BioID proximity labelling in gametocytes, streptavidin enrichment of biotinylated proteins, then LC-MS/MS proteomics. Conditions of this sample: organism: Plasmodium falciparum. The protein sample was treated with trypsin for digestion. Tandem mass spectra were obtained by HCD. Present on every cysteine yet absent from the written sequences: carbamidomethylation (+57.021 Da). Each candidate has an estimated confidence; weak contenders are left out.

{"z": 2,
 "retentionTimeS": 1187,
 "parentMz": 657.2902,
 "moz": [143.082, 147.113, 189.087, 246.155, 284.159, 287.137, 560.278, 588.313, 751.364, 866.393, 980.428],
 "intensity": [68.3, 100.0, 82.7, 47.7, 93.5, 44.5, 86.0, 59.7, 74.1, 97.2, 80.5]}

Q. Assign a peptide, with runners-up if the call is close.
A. ADFNDYNNNVK (confidence 0.99)

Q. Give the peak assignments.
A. 147.113: y1, 866.393: y7, 980.428: y8, 751.364: y6, 588.313: y5

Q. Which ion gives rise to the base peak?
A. Identity of m/z 147.113: y1 - the last residue (K), charge 1+.

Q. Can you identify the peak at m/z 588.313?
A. The peak at m/z 588.313 belongs to y5, i.e. the last 5 residues (NNNVK), charge 1+.